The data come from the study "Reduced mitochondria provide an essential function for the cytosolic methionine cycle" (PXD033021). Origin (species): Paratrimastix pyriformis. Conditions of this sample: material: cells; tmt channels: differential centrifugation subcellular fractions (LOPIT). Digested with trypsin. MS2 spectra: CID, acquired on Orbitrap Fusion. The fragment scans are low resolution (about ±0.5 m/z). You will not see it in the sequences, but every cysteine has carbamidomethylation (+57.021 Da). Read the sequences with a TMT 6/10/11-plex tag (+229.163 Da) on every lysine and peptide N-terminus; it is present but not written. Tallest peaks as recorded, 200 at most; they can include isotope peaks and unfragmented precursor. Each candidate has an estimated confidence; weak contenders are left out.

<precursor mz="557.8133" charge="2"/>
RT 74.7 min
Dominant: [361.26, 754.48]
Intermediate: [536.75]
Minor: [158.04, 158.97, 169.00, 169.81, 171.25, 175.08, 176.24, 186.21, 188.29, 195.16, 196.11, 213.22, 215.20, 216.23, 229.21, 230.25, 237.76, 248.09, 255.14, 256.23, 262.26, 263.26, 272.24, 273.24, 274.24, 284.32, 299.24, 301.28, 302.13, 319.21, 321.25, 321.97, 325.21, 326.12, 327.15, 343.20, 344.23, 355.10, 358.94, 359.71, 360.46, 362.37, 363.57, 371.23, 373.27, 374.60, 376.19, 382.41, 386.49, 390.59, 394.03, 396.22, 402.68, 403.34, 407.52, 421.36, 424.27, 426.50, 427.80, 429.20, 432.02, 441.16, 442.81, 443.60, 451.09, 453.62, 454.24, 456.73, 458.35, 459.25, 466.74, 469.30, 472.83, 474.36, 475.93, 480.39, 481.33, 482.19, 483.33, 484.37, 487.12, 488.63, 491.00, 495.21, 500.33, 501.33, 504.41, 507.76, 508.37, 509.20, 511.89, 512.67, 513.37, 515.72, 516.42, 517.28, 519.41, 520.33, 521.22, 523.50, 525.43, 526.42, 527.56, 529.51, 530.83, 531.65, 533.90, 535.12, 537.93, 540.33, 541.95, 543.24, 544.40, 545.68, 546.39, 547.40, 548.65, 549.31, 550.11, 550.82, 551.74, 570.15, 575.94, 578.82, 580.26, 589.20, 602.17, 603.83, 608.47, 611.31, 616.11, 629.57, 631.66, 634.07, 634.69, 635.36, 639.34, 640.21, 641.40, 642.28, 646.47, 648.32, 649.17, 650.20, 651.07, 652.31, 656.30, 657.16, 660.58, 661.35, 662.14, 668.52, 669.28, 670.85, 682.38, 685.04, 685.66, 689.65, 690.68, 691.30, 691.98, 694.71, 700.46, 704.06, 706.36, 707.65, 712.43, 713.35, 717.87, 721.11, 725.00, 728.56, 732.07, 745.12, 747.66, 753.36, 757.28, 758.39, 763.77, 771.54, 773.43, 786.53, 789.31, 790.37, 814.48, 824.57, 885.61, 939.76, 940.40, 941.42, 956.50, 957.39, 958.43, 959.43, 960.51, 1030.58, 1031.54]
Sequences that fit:
1. APAAVDWR (very high, 99%)
Formula: C48[13C]4H80N13[15N]O13 | Precursor error: -1.2 ppm | Bonds covered: 3 of 7 | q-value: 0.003 | Protein: Cysteine proteinase 3 (PAPYR_4422, A0ABQ8UKC4) | Location: 107-114 | Species: Paratrimastix pyriformis | Stretches of unproven order: P2-V5, W7-R8
Fragment matches: 301.28 (b1), 344.23 (y2-NH3), 361.26 (y2), 362.37 (y2 iso1), 639.34 (b5), 640.21 (b5 iso1), 700.46 (y6-NH3), 754.48 (b6), 814.48 (y7)